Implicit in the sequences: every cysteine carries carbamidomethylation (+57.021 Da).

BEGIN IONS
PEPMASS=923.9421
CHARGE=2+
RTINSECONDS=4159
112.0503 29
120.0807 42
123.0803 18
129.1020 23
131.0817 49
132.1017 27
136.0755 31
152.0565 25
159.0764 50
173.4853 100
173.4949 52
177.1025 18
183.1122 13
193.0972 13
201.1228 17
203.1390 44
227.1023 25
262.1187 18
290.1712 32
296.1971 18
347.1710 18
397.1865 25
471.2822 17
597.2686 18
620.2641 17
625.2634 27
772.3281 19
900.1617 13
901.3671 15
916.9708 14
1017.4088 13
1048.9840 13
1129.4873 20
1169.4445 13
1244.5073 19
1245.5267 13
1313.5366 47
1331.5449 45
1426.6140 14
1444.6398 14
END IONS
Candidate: GFGYAEFEDLDSLLSAL
Reliability: 0.99
Calculated mass: 1845.8673 Da | Error: +1.3 ppm | Explained intensity: 56% | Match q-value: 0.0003 | From protein: Eukaryotic translation initiation factor 4B (EIF4B, P23588) | Observed mass: 1845.870 Da | Termini: one end was not made by the enzyme
Marked peaks:
Imm-F: 120.0807
internal SA-CO: 131.0817
y1: 132.1017
Imm-Y: 136.0755
internal SA: 159.0764
a2: 177.1025
internal SL-H2O: 183.1122
internal SL: 201.1228
y2: 203.1390
b3: 262.1187
y3: 290.1712
a6: 597.2686
b6: 625.2634
b7: 772.3281
b8: 901.3671
b10: 1129.4873
b11: 1244.5073
b12-H2O: 1313.5366
b12: 1331.5449
b13-H2O: 1426.6140
b13: 1444.6398

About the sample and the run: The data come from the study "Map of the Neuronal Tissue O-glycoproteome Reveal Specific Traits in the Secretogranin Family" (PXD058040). In terms of species, the sample is from Homo sapiens. The sample: strain: SH-SY5Y; material: conditioned culture medium (secretome); genotype: wild type; medium: serum-free RPMI. The digesting enzyme was trypsin. For these measurements the instrument was Orbitrap Fusion and fragmentation was done by HCD.